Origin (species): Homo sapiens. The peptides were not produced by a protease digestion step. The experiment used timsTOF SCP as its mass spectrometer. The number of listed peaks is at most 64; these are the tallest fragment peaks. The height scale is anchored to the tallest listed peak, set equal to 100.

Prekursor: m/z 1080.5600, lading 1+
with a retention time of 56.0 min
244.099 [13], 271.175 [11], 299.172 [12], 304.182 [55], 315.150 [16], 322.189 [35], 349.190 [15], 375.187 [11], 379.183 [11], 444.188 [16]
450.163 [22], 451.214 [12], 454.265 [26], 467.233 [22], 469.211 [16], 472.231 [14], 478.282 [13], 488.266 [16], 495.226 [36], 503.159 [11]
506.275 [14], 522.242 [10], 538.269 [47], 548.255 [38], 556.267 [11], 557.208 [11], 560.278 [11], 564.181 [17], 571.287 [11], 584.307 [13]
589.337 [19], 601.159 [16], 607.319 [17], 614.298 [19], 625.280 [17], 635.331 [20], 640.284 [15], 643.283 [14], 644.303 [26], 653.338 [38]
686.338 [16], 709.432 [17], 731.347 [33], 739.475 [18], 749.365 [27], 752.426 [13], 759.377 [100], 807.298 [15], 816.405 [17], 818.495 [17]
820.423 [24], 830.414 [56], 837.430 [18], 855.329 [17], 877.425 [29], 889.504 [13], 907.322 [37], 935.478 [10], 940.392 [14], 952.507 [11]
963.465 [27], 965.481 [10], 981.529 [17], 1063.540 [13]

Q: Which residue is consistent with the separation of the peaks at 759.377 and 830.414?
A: The residue mass of alanine (A) is 71.037, which matches the gap of 71.037.

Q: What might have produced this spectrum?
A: HLAPSFYFV (99%)

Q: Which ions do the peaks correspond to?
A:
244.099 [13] ?, 271.175 [11] ?, 299.172 [12] ?, 304.182 [55] ?, 315.150 [16] ?, 322.189 [35] b3, 349.190 [15] ?, 375.187 [11] ?, 379.183 [11] ?, 444.188 [16] ?
450.163 [22] ?, 451.214 [12] ?, 454.265 [26] ?, 467.233 [22] ?, 469.211 [16] ?, 472.231 [14] ?, 478.282 [13] a5, 488.266 [16] b5-H2O, 495.226 [36] int PSFY, 503.159 [11] ?
506.275 [14] b5, 522.242 [10] ?, 538.269 [47] ?, 548.255 [38] ?, 556.267 [11] ?, 557.208 [11] ?, 560.278 [11] ?, 564.181 [17] ?, 571.287 [11] ?, 584.307 [13] ?
589.337 [19] ?, 601.159 [16] ?, 607.319 [17] ?, 614.298 [19] ?, 625.280 [17] ?, 635.331 [20] b6-H2O, 640.284 [15] ?, 643.283 [14] ?, 644.303 [26] y5-H2O, 653.338 [38] b6
686.338 [16] ?, 709.432 [17] ?, 731.347 [33] ?, 739.475 [18] ?, 749.365 [27] ?, 752.426 [13] ?, 759.377 [100] y6, 807.298 [15] ?, 816.405 [17] b7, 818.495 [17] ?
820.423 [24] ?, 830.414 [56] y7, 837.430 [18] ?, 855.329 [17] ?, 877.425 [29] ?, 889.504 [13] ?, 907.322 [37] ?, 935.478 [10] a8, 940.392 [14] ?, 952.507 [11] ?
963.465 [27] b8, 965.481 [10] ?, 981.529 [17] ?, 1063.540 [13] parent-NH3

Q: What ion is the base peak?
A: The ion y6 accounts for m/z 759.377: the last 6 residues (PSFYFV), charge 1+.

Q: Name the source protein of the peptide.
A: Complement C4-A (C4A, P0C0L4), residues 536 to 544; it is shared, with other genes numbering 1.